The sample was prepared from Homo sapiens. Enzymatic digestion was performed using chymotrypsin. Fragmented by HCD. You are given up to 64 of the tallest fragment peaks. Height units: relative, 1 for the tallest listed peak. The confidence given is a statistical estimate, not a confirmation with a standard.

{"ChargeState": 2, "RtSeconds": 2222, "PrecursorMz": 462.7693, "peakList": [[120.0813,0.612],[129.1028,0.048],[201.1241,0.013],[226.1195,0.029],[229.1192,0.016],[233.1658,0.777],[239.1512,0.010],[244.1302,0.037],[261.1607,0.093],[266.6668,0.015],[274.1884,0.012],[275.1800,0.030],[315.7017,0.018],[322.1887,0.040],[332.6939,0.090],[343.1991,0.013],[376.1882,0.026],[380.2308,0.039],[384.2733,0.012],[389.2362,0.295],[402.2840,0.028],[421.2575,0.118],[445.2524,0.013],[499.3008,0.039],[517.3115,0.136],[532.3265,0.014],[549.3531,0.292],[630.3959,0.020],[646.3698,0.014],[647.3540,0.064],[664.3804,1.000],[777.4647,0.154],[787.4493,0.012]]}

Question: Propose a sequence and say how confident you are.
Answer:
1. FIDKVRF: 99%

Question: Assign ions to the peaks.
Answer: {"120.0813": "imm F", "201.1241": "int ID-CO", "229.1192": "int ID", "233.1658": "a2", "244.1302": "b4-NH3++", "261.1607": "b2", "266.6668": "y4-NH3++", "275.1800": "y4++", "322.1887": "y2", "332.6939": "y5++", "343.1991": "int DKV", "376.1882": "b3", "380.2308": "b6++", "384.2733": "int KVR", "389.2362": "y6++", "421.2575": "y3", "499.3008": "int DKVR", "532.3265": "y4-NH3", "549.3531": "y4", "646.3698": "y5-H2O", "647.3540": "y5-NH3", "664.3804": "y5", "777.4647": "y6"}

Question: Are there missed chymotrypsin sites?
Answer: 1 left uncut: after F1.

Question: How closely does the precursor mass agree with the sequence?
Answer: theoretical_mz=462.7687; error=+1.3 ppm.

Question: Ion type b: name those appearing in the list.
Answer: b2, b3 and b6.

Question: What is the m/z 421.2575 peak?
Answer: m/z 421.2575 represents y3, namely the last 3 residues (VRF), charge 1+.